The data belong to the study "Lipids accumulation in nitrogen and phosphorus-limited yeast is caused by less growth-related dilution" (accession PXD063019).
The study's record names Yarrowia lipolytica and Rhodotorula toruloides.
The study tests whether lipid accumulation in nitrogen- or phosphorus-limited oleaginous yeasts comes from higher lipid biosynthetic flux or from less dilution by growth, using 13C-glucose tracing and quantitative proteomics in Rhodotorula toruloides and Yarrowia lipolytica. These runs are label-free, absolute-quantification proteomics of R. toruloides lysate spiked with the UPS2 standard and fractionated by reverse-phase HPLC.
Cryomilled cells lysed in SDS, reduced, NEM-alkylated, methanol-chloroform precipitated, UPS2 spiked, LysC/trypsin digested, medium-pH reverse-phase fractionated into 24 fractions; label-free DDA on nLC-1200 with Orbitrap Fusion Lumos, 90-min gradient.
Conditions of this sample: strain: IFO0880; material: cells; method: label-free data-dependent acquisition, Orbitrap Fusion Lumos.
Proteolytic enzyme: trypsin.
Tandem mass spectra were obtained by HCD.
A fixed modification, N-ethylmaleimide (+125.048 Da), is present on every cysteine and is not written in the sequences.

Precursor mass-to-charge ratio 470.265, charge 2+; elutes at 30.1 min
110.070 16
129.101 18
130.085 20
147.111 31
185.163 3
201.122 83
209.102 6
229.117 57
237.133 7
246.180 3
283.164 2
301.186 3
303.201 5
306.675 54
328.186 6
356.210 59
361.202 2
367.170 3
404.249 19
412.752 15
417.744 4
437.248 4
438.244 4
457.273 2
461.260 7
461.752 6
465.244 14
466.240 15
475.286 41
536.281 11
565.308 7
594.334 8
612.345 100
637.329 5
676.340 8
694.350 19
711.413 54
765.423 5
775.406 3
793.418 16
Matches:
- DLVHATGVK | 0.99
Mods: none
Molecular formula: C41H70N12O13
Backbone bonds with an ion: 8 of 8
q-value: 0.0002
Observed mass: 938.515 Da
Identified fragments: [(612.345, "y6"), (201.122, "a2"), (356.210, "y7²⁺"), (229.117, "b2"), (711.413, "y7"), (306.675, "y6²⁺"), (475.286, "y5"), (147.111, "y1"), (130.085, "y1-NH3"), (694.350, "b7"), (404.249, "y4"), (129.101, "y1-H2O"), (793.418, "b8"), (110.070, "imm H"), (412.752, "y8²⁺"), (465.244, "b4"), (536.281, "b5"), (676.340, "b7-H2O"), (594.334, "y6-H2O"), (461.260, "prec-H2O²⁺"), (237.133, "int. VH"), (461.752, "prec-NH3²⁺"), (328.186, "b3"), (209.102, "int. HA"), (637.329, "b6"), (765.423, "a8"), (303.201, "y3"), (437.248, "a4"), (367.170, "int. HATG"), (246.180, "y2"), (775.406, "b8-H2O"), (457.273, "y5-H2O")]